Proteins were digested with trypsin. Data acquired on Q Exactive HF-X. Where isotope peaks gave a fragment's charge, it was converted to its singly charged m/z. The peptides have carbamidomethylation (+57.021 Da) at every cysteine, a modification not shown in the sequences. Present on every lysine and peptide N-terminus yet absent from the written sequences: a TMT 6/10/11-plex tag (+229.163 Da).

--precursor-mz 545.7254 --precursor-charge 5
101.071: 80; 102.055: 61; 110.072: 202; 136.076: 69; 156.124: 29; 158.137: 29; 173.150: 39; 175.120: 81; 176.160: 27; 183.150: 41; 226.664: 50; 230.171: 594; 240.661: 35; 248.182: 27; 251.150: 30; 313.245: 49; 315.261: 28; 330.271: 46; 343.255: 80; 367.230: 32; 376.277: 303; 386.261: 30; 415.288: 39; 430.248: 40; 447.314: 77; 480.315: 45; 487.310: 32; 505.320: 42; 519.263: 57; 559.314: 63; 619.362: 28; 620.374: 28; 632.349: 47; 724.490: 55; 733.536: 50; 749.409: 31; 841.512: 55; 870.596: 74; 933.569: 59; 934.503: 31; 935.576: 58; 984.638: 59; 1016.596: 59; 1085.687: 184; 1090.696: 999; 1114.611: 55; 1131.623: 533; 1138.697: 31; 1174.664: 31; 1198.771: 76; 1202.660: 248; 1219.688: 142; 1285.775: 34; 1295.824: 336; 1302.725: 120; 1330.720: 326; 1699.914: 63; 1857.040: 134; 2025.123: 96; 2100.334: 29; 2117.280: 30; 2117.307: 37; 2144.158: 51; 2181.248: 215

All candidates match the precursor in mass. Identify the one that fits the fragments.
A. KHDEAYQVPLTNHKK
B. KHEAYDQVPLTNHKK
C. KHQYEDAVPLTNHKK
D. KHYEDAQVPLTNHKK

The answer is D.

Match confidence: firm
Interpreted peaks: 101.071 [imm Q], 102.055 [imm E], 110.072 [imm H], 136.076 [imm Y], 230.171 [cleaved tag], 376.277 [y1], 724.490 [b2], 733.536 [y2], 870.596 [y3], 984.638 [y4], 1016.596 [b4], 1085.687 [y5], 1131.623 [b5], 1174.664 [a6], 1198.771 [y6], 1202.660 [b6], 1295.824 [y7], 1302.725 [a7], 1330.720 [b7]